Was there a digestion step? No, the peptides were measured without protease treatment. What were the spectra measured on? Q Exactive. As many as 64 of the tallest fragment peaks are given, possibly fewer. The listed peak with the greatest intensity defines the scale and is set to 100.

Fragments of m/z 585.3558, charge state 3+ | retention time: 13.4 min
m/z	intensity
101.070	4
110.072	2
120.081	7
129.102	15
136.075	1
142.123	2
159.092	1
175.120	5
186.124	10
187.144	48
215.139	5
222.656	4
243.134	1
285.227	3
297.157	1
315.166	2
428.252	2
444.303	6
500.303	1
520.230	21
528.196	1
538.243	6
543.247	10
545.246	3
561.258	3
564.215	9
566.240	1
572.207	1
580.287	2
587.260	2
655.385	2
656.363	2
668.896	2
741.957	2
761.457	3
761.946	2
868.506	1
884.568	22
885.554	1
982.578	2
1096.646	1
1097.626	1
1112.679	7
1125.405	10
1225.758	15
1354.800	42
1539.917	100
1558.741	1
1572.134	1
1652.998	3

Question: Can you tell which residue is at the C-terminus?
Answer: Arginine, written R.

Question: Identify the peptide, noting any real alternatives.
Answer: TIGKEIIDLVLDRIR [0.99]

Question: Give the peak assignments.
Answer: {"1539.917": "y13", "187.144": "a2", "1354.800": "y11", "884.568": "y7", "1225.758": "y10", "186.124": "internal-GK", "1112.679": "y9", "444.303": "y3", "215.139": "b2", "175.120": "y1", "222.656": "y3(2+)", "761.457": "y13-H2O(2+)", "1652.998": "y14", "668.896": "y11-H2O(2+)", "655.385": "y5-NH3", "982.578": "y8-NH3", "761.946": "y13-NH3(2+)", "428.252": "internal-IGKE", "315.166": "internal-GKE", "741.957": "y12(2+)", "297.157": "internal-GKE-H2O", "243.134": "internal-EI", "500.303": "y8(2+)"}

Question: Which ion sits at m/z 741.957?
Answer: m/z 741.957 is identified as y12(2+), representing the last 12 residues (KEIIDLVLDRIR), charge 2+.

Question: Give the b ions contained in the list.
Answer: b2.

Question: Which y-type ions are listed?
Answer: y1, y3, y7, y8, y9, y10, y11, y12, y13 and y14.

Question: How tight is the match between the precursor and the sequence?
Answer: Theoretical m/z = 585.3560, thus error = -0.3 ppm.